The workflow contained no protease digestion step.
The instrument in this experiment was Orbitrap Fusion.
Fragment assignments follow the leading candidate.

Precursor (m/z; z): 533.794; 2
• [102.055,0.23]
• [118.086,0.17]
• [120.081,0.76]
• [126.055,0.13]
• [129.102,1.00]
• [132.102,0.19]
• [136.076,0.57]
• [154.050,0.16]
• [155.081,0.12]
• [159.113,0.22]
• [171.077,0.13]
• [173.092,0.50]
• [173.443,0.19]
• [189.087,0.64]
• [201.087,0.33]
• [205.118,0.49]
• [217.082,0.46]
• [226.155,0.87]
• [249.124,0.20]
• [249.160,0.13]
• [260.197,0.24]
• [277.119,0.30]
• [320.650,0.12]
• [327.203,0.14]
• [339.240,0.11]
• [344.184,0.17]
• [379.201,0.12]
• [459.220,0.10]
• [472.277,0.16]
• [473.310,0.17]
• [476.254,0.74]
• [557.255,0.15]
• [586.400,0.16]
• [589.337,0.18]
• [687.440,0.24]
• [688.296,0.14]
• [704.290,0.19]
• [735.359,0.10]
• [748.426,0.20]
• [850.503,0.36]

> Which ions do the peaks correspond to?
132.102	y1+ +I
260.197	y2+ +K
473.310	y5+ +GGV
687.440	y7+ +TI
850.503	y8+ +Y
217.082	b2+ +SE
189.087	a2+
327.203	int. IGGV
102.055	imm(E)
136.076	imm(Y)

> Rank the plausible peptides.
SEYTIGGVKI
Match probability: 0.99

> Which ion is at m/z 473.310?
m/z 473.310 = y5+; the last 5 residues (GGVKI), charge 1+.

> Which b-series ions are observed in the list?
b2.